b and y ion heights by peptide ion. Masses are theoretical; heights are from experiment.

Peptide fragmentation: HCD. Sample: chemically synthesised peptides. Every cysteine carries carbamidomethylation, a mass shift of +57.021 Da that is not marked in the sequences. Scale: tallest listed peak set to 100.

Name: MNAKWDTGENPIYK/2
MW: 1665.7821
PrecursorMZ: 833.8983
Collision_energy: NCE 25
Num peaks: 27
147.113 11 y1
246.091 40 b2
310.176 45 y2
317.128 40 b3
423.260 3 y3
445.223 28 b4
520.313 36 y4
574.245 15 b10^2+
622.772 15 b11^2+
631.302 29 b5
634.356 16 y5
675.838 32 y11^2+
679.314 2 b12^2+
711.357 35 y12^2+
746.329 21 b6
760.846 3 b13^2+
768.378 14 y13^2+
820.420 19 y7
847.377 8 b7
921.468 36 y8
1033.441 10 b9
1036.495 57 y9
1147.484 22 b10
1222.574 100 y10
1350.669 7 y11
1357.620 13 b12
1421.706 3 y12

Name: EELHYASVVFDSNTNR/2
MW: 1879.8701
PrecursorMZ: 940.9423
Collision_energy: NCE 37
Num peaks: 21
175.119 25 y1
259.092 25 b2
289.162 5 y2
372.177 7 b3
390.210 2 y3
504.252 5 y4
509.235 41 b4
591.284 100 y5
672.299 17 b5
706.311 12 y6
743.336 10 b6
755.358 2 y13^2+
830.368 4 b7
853.380 21 y7
929.436 2 b8
952.448 27 y8
1051.517 14 y9
1138.549 40 y10
1209.586 70 y11
1372.649 51 y12
1509.708 4 y13

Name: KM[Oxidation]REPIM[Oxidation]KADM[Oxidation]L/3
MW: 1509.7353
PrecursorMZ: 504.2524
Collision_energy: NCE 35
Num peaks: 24
132.102 100 y1
216.623 5 b3^2+
276.138 20 b2
279.137 68 y2
281.144 61 b4^2+
297.152 5 y5^2+
329.671 21 b5^2+
386.213 64 b6^2+
394.164 12 y3
432.239 8 b3
475.738 9 y8^2+
523.778 19 b8^2+
559.296 48 b9^2+
561.281 28 b4
593.296 19 y5
616.810 83 b10^2+
618.310 32 y10^2+
658.334 100 b5
690.328 17 b11^2+
691.827 27 y11^2+
740.332 25 y6
771.418 15 b6
918.454 7 b7
950.469 4 y8

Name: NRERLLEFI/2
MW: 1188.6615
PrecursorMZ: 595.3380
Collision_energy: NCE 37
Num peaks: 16
132.102 44 y1
271.151 15 b2
278.651 48 b4^2+
279.170 66 y2
335.193 9 b5^2+
391.735 17 b6^2+
400.194 13 b3
456.257 100 b7^2+
529.791 27 b8^2+
538.317 12 y8^2+
556.295 7 b4
782.463 8 b6
790.482 19 y6
911.506 7 b7
919.525 32 y7
1058.574 7 b8

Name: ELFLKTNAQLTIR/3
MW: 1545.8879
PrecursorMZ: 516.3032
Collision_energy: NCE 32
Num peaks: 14
175.119 65 y1
243.134 28 b2
288.203 38 y2
389.251 66 y3
502.335 100 y4
522.812 46 y9^2+
579.354 23 y10^2+
630.393 37 y5
652.888 28 y11^2+
701.430 6 y6
815.473 27 y7
916.521 57 y8
917.509 31 b8
1044.616 6 y9

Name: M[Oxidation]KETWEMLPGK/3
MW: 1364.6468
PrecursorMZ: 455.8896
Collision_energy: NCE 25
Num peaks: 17
147.113 10 y1
204.134 9 y2
273.159 4 y5^2+
276.138 3 b2
301.187 100 y3
346.657 13 b5^2+
405.180 4 b3
411.179 8 b6^2+
414.271 26 y4
476.699 3 b7^2+
506.228 11 b4
545.312 45 y5
609.813 3 y10^2+
674.354 25 y6
692.307 17 b5
821.350 16 b6
952.390 8 b7

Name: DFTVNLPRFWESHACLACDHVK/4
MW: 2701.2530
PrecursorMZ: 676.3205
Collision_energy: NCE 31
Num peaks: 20
147.113 79 y1
246.181 39 y2
263.103 83 b2
364.150 21 b3
383.240 38 y3
498.267 8 y4
605.776 19 y10^2+
649.292 31 y11^2+
671.645 14 y16^3+
709.340 20 y17^3+
729.335 43 y6
747.354 54 y18^3+
780.377 54 y19^3+
814.060 100 y20^3+
815.394 15 b13^2+
842.419 38 y7
943.500 12 b8
1002.450 39 y8
1073.487 35 y9
1120.528 16 y18^2+

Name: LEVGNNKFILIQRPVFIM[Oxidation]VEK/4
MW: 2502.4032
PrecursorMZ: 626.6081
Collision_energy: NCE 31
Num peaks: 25
147.113 12 y1
243.134 63 b2
276.155 8 y2
342.202 3 b3
375.224 5 y3
451.740 2 b8^2+
459.264 2 y11^3+
513.267 4 b5
522.259 3 y4
567.821 2 y9^2+
631.850 7 y10^2+
664.389 4 y16^3+
688.392 23 y11^2+
702.403 6 y17^3+
721.410 33 y18^3+
744.934 33 y12^2+
754.433 100 y19^3+
782.412 4 y6
797.447 35 y20^3+
801.476 18 y13^2+
875.010 24 y14^2+
902.473 9 b8
939.058 3 y15^2+
978.533 4 y8
1015.557 4 b9